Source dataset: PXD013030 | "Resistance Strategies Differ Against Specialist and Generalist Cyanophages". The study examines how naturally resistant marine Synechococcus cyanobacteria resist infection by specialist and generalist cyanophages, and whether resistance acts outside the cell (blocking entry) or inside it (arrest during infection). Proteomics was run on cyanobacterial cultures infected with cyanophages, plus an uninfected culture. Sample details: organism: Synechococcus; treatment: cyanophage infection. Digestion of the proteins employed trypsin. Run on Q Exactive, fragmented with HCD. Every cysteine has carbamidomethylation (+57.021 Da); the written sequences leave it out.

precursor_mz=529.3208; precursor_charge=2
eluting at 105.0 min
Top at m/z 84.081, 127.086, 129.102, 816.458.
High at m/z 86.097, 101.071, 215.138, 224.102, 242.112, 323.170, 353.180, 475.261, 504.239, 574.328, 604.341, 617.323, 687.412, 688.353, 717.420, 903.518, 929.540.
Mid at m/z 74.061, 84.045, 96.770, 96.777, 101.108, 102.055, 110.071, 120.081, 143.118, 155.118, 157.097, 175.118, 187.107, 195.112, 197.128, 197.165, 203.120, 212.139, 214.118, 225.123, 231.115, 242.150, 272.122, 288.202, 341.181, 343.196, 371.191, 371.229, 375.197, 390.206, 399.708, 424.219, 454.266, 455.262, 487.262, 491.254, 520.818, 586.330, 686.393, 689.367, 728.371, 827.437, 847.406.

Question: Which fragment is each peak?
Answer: 84.045: imm(E-H2O) | 84.081: imm(K-NH3) | 86.097: imm(L/I) | 101.108: a1 | 102.055: imm(E) | 175.118: y1 | 214.118: internal-GVG | 371.229: b3 | 475.261: y5 | 574.328: y6 | 687.412: y7 | 816.458: y8 | 929.540: y9

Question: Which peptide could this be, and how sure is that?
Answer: KLEIVGVGSR
How sure: confident, 99%

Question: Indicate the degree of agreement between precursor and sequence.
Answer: The calculated m/z equals 529.3218; accordingly, the error equals -2.0 ppm.

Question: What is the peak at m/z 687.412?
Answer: The peak at m/z 687.412 is the ion y7, which here means the last 7 residues (IVGVGSR), charge 1+.

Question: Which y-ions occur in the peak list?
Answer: y1, y5, y6, y7, y8 and y9.